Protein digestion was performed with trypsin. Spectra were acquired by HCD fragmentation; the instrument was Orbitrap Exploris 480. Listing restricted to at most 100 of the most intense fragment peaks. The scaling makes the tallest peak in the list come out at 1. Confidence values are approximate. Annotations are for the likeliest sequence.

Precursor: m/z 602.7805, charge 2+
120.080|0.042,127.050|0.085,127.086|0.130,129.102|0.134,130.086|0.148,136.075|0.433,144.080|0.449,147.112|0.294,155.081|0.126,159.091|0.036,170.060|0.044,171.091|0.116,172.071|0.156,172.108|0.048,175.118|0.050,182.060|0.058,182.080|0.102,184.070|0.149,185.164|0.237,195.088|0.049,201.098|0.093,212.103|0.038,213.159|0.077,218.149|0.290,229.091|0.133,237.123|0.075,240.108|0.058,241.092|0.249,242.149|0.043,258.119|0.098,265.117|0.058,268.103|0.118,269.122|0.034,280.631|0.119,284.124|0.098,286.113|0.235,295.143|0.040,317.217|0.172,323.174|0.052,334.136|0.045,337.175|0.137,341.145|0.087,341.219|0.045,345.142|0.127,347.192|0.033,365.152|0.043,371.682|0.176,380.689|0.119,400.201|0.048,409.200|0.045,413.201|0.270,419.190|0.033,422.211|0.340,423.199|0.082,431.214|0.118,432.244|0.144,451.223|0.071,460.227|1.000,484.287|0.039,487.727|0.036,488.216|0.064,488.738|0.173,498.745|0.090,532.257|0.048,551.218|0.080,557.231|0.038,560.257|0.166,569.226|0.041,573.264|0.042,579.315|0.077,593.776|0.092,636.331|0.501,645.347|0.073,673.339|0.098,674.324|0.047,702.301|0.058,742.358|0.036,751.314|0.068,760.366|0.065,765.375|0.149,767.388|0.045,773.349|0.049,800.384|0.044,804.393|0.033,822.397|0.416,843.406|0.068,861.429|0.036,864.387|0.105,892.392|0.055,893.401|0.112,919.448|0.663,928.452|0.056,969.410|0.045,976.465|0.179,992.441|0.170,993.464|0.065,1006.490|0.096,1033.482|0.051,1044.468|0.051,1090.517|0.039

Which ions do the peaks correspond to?
147.112 -> y1, 218.149 -> y2, 317.217 -> y3, 432.244 -> y4, 579.315 -> y5, 636.331 -> y6, 765.375 -> y7, 822.397 -> y8, 919.448 -> y9, 460.227 -> y9²⁺, 976.465 -> y10, 488.738 -> y10²⁺, 1033.482 -> y11, 1090.517 -> y12, 172.071 -> b3, 229.091 -> b4, 286.113 -> b5, 569.226 -> b8, 129.102 -> y1-H2O, 130.086 -> y1-NH3, 804.393 -> y8-H2O, 451.223 -> y9-H2O²⁺, 268.103 -> b5-H2O, 365.152 -> b6-H2O, 551.218 -> b8-H2O, 969.410 -> b12-H2O, 201.098 -> a4, 258.119 -> a5, 593.776 -> precursor-H2O²⁺, 127.086 -> internal GP-CO, 155.081 -> internal GP, 212.103 -> internal GGP, 269.122 -> internal GGGP, 284.124 -> internal PGE, 334.136 -> internal EGF, 341.145 -> internal GPGE, 419.190 -> internal GFDV, 120.080 -> F immonium

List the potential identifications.
- GGGGGPGEGFDVAK, probability 99%

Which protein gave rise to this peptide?
Developmentally-regulated GTP-binding protein 1 (CELE_T28D6.6, G5EGL2), residues 46 to 59.

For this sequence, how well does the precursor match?
theoretical_mz=602.7833; error=-4.6 ppm.

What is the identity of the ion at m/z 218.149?
The ion at m/z 218.149 is y2, corresponding to the last 2 residues (AK), charge 1+.

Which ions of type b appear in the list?
b3, b4, b5 and b8.